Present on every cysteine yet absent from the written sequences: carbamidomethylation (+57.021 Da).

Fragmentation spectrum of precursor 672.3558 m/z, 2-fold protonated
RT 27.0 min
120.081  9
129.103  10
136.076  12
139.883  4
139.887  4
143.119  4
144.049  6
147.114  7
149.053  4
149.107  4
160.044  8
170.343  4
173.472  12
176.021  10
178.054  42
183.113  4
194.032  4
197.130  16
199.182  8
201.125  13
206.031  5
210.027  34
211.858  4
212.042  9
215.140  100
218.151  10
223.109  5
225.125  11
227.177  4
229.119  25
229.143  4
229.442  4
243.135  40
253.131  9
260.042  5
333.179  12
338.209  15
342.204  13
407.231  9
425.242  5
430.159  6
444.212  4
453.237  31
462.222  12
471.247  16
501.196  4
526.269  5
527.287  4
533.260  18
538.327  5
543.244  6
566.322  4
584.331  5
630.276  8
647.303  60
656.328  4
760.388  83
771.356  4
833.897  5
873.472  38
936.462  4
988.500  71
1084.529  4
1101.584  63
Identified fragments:
147.114: y1
218.151: y2
333.179: y3
462.222: y4
533.260: y5
647.303: y6
760.388: y7
873.472: y8
988.500: y9
1101.584: y10
243.135: b2
471.247: b4
584.331: b5
129.103: y1-H2O
201.125: y2-NH3
444.212: y4-H2O
630.276: y6-NH3
225.125: b2-H2O
338.209: b3-H2O
453.237: b4-H2O
566.322: b5-H2O
215.140: a2
199.182: internal IL-CO
227.177: internal IL
229.119: internal LD
342.204: internal ILD
430.159: internal NAED
Top candidate: EILDIINAEDAK
Confidence: 99%
PTMs: none; Elemental formula: C58H98N14O22; Calculated monoisotopic mass: 1342.6980 Da; Precursor neutral mass: 1342.697 Da; Residues whose order the peaks leave open: E1-I2

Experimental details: Sample source (organism): Candidatus Kuenenia stuttgartensis. Cell extract of the anammox bacterium Kuenenia stuttgartiensis strain CSTR1 was separated by size exclusion chromatography into 0.5 mL fractions. Each fraction and the crude extract were analysed by shotgun proteomics to map protein elution profiles. The proteins had been digested by trypsin. Acquired on Orbitrap Fusion with HCD.